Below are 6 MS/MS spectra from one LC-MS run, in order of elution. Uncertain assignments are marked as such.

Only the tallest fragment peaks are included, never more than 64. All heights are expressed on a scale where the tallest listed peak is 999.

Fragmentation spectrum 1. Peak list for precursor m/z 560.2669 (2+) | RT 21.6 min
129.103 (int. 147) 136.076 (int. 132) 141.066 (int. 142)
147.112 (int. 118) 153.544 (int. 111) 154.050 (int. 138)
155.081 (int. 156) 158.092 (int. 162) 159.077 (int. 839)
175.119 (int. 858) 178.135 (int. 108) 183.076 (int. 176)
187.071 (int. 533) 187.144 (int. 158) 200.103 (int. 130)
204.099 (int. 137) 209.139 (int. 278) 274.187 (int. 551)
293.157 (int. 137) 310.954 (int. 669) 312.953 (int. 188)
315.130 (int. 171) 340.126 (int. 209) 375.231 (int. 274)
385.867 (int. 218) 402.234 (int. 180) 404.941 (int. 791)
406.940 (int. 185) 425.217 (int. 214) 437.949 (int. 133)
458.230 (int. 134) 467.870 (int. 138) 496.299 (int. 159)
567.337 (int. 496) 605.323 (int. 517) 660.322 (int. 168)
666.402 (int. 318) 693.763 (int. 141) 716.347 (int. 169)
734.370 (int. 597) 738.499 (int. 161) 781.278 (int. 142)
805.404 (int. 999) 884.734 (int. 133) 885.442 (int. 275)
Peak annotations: 175.12 (y1), 274.19 (y2), 375.23 (y3), 605.32 (y5), 734.37 (y6), 805.40 (y7), 187.07 (b2), 315.13 (b3), 158.09 (y1-NH3), 458.23 (y8-H2O²⁺), 159.08 (a2), 200.10 (internal AQ)
Best match: DAQAETETVR
Match confidence: 95%
Close rivals: none
Chemical formula: C44H74N14O20
Species: Salpingoeca rosetta
Neutral mass: 1118.519 Da

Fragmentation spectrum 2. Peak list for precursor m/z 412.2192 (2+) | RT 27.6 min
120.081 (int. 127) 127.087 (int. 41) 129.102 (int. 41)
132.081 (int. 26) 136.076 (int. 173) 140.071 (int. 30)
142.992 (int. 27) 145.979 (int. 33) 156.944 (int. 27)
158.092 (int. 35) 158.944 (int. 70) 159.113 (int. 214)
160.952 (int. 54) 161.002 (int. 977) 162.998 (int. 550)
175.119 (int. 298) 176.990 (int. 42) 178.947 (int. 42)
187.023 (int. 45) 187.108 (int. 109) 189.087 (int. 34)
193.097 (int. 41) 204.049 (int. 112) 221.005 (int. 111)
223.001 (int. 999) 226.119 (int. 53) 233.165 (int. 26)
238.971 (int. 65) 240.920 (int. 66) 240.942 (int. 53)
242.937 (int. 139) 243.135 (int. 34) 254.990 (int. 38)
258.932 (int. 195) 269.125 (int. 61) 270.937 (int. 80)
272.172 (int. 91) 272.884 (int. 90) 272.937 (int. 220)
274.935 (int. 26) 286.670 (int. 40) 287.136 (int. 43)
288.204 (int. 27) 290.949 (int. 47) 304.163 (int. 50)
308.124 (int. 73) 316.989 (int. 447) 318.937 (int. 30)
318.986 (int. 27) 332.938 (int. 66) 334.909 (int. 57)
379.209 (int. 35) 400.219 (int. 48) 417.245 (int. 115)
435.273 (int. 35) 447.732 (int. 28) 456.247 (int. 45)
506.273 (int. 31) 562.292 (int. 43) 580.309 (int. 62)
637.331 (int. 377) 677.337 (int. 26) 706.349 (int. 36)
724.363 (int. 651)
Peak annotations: 175.12 (y1), 304.16 (y2), 417.25 (y3), 580.31 (y4), 637.33 (y5), 724.36 (y6), 187.11 (b2), 158.09 (y1-NH3), 287.14 (y2-NH3), 400.22 (y3-NH3), 706.35 (y6-H2O), 226.12 (b3-H2O), 159.11 (a2), 308.12 (internal SGY), 136.08 (immonium Y)
Best match: VSGYLER
Match confidence: 98%
Close rivals: none
Chemical formula: C36H58N10O12
Species: Salpingoeca rosetta
Neutral mass: 822.424 Da

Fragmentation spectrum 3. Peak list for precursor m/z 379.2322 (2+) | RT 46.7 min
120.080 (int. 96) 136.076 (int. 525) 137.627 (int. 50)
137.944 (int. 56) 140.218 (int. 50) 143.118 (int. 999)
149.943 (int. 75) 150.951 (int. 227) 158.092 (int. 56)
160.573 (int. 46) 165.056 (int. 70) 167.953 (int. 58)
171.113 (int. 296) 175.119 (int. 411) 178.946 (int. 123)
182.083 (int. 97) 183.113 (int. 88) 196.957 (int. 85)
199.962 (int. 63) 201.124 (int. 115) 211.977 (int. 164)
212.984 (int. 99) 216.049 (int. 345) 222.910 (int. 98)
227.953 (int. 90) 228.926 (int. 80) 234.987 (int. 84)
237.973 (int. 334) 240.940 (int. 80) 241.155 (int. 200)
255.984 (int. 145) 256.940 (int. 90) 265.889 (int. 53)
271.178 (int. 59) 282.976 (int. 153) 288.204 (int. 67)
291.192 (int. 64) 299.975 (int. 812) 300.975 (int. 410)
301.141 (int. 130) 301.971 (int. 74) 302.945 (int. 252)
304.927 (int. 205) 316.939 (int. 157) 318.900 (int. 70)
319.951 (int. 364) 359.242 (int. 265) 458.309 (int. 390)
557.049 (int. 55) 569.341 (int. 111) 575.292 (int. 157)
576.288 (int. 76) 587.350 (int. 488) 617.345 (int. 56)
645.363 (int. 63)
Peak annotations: 175.12 (y1), 288.20 (y2), 359.24 (y3), 458.31 (y4), 587.35 (y5), 171.11 (b2), 158.09 (y1-NH3), 271.18 (y2-NH3), 569.34 (y5-H2O), 143.12 (a2)
Best match: GLEVALR
Match confidence: 90%
Close rivals: none
Chemical formula: C33H60N10O10
Species: Salpingoeca rosetta
Neutral mass: 756.450 Da

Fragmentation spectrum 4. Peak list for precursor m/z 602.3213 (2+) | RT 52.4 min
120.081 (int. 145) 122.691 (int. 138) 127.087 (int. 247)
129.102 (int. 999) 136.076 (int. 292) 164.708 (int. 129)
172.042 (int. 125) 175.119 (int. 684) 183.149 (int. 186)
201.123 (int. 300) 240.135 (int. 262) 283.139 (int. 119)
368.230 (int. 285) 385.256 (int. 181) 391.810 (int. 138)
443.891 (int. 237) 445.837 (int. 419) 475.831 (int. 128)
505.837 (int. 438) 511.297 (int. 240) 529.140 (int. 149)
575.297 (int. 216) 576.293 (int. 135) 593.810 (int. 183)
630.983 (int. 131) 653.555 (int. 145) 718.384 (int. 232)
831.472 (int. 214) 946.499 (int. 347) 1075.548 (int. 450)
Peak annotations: 175.12 (y1), 385.26 (y3), 718.38 (y6), 831.47 (y7), 946.50 (y8), 1075.55 (y9), 368.23 (y3-NH3), 240.14 (b2-H2O), 593.81 (precursor-NH3²⁺), 120.08 (immonium F)
Best match: KEDLDFAPLR
Match confidence: 98%
Close rivals: none
Chemical formula: C54H86N14O17
Species: Salpingoeca rosetta
Neutral mass: 1202.628 Da

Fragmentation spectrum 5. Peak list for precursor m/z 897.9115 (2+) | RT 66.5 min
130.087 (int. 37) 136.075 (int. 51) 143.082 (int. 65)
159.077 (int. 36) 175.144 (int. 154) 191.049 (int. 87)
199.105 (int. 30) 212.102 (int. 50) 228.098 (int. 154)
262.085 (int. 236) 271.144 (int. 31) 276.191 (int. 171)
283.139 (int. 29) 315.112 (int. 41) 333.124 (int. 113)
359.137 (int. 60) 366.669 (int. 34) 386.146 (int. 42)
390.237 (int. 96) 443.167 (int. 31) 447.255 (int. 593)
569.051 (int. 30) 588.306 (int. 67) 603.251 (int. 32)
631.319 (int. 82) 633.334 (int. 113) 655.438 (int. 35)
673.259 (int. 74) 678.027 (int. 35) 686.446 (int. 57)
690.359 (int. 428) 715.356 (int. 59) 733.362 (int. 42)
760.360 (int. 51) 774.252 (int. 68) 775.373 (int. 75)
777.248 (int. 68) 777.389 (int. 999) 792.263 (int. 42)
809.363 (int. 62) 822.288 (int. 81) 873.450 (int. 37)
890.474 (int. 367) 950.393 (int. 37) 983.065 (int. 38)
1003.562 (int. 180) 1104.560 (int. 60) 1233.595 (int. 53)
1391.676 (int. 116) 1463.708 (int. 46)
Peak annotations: none
Best match: no confident match
Neutral mass: 1793.808 Da

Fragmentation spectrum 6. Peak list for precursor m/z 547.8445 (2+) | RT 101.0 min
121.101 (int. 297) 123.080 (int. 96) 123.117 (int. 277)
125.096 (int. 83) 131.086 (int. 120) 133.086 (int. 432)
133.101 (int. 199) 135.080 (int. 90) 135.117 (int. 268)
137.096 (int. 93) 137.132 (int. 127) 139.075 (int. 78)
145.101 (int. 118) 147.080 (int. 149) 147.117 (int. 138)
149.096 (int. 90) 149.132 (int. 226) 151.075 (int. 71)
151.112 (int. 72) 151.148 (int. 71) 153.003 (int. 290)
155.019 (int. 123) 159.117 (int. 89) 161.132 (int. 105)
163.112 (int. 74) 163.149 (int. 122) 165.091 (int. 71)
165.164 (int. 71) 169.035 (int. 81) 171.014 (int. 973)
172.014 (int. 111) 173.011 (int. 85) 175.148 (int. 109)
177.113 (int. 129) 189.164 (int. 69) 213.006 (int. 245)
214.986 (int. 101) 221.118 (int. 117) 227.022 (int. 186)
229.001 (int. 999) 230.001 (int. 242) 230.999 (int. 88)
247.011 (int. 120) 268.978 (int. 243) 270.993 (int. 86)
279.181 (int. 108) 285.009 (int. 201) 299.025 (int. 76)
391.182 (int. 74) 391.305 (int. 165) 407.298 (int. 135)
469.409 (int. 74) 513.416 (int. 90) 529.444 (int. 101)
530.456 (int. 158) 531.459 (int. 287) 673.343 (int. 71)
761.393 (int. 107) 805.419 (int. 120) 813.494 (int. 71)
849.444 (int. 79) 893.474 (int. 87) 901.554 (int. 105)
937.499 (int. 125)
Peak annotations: none
Best match: not identified
Neutral mass: 1093.674 Da

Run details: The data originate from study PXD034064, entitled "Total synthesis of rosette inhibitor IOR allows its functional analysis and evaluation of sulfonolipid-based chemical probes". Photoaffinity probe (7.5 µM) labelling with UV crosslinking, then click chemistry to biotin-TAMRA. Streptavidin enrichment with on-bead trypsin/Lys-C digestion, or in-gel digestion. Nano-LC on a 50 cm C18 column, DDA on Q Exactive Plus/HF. The proteins were cleaved with trypsin.